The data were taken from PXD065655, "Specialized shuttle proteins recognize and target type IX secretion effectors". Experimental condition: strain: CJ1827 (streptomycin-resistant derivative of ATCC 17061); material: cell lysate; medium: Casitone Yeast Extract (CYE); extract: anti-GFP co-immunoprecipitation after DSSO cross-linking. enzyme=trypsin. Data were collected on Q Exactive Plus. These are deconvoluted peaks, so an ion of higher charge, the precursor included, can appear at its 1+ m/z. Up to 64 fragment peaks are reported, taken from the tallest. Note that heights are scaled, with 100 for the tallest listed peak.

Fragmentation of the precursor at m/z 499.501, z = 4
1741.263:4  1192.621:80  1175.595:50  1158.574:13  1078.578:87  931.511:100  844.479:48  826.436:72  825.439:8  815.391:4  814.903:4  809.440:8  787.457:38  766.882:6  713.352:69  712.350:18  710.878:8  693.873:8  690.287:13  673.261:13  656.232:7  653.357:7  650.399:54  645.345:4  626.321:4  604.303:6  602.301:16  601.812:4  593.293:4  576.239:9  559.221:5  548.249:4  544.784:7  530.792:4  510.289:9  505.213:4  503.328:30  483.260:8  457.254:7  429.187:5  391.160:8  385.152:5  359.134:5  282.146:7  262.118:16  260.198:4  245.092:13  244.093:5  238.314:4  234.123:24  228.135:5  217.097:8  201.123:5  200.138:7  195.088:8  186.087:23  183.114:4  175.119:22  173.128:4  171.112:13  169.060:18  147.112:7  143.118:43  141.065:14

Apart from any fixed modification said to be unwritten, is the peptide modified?
No modifications to list.

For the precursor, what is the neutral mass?
With 1.00728 as the proton mass, (m/z − 1.00728) × 4 = 1993.975 Da.

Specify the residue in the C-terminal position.
Arginine, written R.

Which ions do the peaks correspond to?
{"y1+": 175.12, "y4+": 503.33, "y5+": 650.40, "y6+": 787.46, "y7+": 844.48, "y8+": 931.51, "y9+": 1078.58, "y10+": 1192.62, "y11++": 653.36, "b2+": 186.09, "b5+": 576.24, "b6+": 690.29, "y3-NH3++": 200.14, "y8-H2O++": 457.25, "y9-H2O++": 530.79, "y10-NH3+": 1175.60, "b2-NH3+": 169.06, "b4-H2O+": 429.19, "b6-NH3+": 673.26, "a5+": 548.25, "internal-SL-CO": 173.13, "internal-SL-H2O": 183.11, "internal-GH": 195.09, "internal-SL": 201.12, "internal-NI": 228.14, "internal-NF-CO": 234.12, "internal-NE": 244.09, "internal-NF": 262.12, "internal-FNE": 391.16}

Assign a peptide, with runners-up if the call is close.
ANFNENINFSGHFSLKR (99%)